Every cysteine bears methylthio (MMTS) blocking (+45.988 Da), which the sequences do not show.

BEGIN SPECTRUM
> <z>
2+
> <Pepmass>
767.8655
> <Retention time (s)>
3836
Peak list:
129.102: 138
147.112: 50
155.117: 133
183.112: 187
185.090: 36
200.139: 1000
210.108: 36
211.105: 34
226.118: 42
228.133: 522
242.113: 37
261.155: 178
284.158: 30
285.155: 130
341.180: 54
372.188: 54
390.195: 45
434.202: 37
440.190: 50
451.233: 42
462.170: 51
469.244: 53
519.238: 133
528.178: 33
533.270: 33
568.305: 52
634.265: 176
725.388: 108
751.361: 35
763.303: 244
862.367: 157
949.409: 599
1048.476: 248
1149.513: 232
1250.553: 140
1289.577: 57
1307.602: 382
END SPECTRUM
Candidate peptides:
1. NLGTTVSVEDEENK: 99%
Modifications: none
Formula: C62H103N17O28
Error: +0.4 ppm
Matched intensity: 83%
Backbone bonds with an ion: 12 of 13
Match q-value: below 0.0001
Order taken from the database: N1-L2
Peak assignments:
129.10  y1-H2O
147.11  y1
200.14  a2
211.11  b2-NH3
228.13  b2
261.16  y2
285.16  b3
372.19  y3-H2O
390.20  y3
469.24  b5-H2O
519.24  y4
568.31  b6-H2O
634.27  y5
763.30  y6
862.37  y7
949.41  y8
1048.48  y9
1149.51  y10
1250.55  y11
1289.58  y12-H2O
1307.60  y12

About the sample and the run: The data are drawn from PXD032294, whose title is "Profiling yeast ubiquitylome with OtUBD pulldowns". The sample material stems from Saccharomyces cerevisiae. Recorded for this sample: material: whole cell lysate, affinity pulldown eluate; medium: YPD; time: mid-exponential phase. Cleavage enzyme: trypsin. Which instrument? Q Exactive.